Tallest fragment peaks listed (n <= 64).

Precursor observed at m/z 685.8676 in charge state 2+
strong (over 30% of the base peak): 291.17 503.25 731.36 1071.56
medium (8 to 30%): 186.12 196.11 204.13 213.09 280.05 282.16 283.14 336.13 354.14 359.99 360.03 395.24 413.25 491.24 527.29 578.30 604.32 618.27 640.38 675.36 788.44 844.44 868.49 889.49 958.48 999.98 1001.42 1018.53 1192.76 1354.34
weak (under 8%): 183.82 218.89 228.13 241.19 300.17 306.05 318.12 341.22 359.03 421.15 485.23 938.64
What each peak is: y2 +GK 204.13, y3 +S 291.17, y5 +PD 503.25, y6 +D 618.27, y7 +I 731.36, y8 +I 844.44, y9 +N 958.48, y10 +L 1071.56, b3 +NGK 300.17, b4 +L 413.25, b5 +N 527.29, b6 +I 640.38, b8 +ID 868.49, y2-H2O 186.12, y5-H2O 485.23, b3-H2O 282.16, b3-NH3 283.14, b4-H2O 395.24, int. DP 213.09, int. LN 228.13, int. LNI 341.22
Call: NGKLNIIDPDSGK (confidence 99%)
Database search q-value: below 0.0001; Species: Chlorobaculum tepidum; Order not shown by the fragments: N1-K3, P9-D10, G12-K13
Looks chimeric with: ESHETLAIAMNR, 2+, precursor 686.34. Ions: b3 354.14, y4 491.24, y6 675.36, y7 788.44, y8 889.49, y9 1018.53

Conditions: Sample source (organism): Chlorobaculum tepidum TLS. Sample details: material: whole cell lysate; time: 40 hours post incubation. The digesting enzyme was trypsin. Frag. method: HCD.